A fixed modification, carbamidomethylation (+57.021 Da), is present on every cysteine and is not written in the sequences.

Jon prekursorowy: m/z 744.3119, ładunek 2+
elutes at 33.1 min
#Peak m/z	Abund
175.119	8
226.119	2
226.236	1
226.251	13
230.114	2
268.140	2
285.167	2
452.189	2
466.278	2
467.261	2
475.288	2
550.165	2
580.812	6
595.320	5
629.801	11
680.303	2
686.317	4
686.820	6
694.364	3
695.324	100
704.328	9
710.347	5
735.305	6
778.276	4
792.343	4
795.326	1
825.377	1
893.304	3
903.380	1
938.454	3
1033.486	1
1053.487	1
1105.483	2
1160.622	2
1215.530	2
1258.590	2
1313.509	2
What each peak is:
175.119,y1
268.140,b2
452.189,b4-H3PO4
466.278,y3
550.165,b4
595.320,y4
680.303,b6-H3PO4
695.324,prec-H3PO4++
710.347,y5
735.305,prec-H2O++
778.276,b6
795.326,b7-H3PO4
825.377,y6
893.304,b7
938.454,y7
1053.487,y8
1215.530,b10-H3PO4
1313.509,b10
Top candidate: (-17.03)-QRS(+79.97)DLDDEYKR [firm]
Elemental formula: C58H91N18O26P | Calculated mass: 1486.6090 Da | Mass error: +0.2 ppm | Measured neutral mass: 1486.609 Da | Residues whose order the peaks leave open: Q1-R2, Y9-K10

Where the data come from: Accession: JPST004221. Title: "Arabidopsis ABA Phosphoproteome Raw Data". Species of origin: Arabidopsis thaliana. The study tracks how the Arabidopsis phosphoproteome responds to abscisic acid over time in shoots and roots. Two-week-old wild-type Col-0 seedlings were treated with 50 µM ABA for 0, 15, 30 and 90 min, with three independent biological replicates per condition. Sample details: strain: Col-0; genotype: wild type; material: root; treatment: abscisic acid (ABA); dose: 50 µM; time: 0 min; extract: phosphopeptide enrichment (HAMMOC). Peptides were generated by digestion with trypsin. Instrument: Q Exactive (fragmentation by HCD).